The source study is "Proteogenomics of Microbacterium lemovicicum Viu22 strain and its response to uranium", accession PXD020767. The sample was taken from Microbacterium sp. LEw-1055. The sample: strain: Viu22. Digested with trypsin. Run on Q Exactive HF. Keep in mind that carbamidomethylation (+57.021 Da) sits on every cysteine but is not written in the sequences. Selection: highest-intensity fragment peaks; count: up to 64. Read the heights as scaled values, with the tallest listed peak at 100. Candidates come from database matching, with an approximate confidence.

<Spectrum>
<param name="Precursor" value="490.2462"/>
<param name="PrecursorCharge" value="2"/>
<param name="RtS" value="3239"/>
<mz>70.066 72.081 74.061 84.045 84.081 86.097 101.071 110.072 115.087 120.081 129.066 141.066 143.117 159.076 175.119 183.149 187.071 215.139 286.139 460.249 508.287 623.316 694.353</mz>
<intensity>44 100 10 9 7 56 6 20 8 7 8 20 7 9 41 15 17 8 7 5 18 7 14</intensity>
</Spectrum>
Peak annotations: y1 +R 175.12, y4 +FVS 508.29, y5 +D 623.32, y6 +A 694.35, b2 +AD 187.07, b3 +V 286.14, a2 159.08, Imm-V 72.08, Imm-F 120.08
Best candidate: ADVADFVSR
Confidence: 0.99
PTMs: none
Elemental formula: C42H66N12O15
Share of listed intensity explained: 50%
Cleavages seen: 5 of 8
Observed mass: 978.478 Da
Order not fixed by the main ion series: A1-D2, F6-S8